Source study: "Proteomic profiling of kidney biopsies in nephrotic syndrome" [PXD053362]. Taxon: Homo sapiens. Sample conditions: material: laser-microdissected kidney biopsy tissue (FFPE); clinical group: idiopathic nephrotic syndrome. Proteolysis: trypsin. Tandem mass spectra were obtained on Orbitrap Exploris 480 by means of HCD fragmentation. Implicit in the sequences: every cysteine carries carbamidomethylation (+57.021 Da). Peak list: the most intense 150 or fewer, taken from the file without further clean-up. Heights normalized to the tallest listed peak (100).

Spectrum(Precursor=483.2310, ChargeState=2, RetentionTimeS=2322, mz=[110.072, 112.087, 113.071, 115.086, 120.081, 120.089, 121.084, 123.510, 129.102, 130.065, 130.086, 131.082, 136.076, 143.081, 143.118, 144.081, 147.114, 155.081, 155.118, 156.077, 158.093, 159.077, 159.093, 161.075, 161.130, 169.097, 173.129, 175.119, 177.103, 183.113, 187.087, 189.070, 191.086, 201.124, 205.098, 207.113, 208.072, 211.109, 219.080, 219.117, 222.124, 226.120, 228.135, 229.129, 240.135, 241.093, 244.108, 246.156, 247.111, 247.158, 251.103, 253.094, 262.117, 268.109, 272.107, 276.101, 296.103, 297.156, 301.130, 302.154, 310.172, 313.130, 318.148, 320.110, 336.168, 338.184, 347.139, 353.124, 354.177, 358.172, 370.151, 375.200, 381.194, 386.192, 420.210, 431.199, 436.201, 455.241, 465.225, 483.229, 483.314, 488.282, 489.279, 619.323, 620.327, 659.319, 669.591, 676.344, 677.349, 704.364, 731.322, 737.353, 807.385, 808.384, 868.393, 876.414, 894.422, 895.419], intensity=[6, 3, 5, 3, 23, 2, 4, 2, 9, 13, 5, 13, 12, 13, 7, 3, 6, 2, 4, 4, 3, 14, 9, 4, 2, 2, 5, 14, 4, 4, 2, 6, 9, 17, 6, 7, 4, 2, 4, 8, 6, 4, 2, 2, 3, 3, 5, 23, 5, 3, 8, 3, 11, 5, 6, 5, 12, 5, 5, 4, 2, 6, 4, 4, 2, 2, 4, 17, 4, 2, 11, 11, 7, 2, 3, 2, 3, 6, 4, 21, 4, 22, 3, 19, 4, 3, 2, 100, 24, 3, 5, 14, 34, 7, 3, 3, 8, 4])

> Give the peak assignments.
175.12: y1 +R
246.16: y2 +A
375.20: y3 +E
488.28: y4 +L
619.32: y5 +M
676.34: y6 +G
807.39: y7 +M
894.42: y8 +S
159.08: b2 +AS
347.14: b4 +MG
158.09: y1-NH3
229.13: y2-NH3
358.17: y3-NH3
659.32: y6-NH3
876.41: y8-H2O
272.11: b3-H2O
131.08: a2
483.23: p(2+)
161.08: int MG-CO
189.07: int MG
191.09: int SM-CO
219.08: int SM
276.10: int SMG
302.15: int GML
320.11: int MGM
431.20: int GMLE
112.09: immonium R-NH3
247.16: y2 M+1
620.33: y5 M+1
677.35: y6 M+1
808.38: y7 M+1
895.42: y8 M+1

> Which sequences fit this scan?
ASMGMLEAR
Confidence in the match: high, 99%

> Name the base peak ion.
m/z 676.344 is labelled y6, which refers to the last 6 residues (GMLEAR), charge 1+.

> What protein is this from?
Dipeptidyl peptidase 1 (CTSC, P53634), residues 262 to 270.

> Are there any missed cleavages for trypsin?
None present.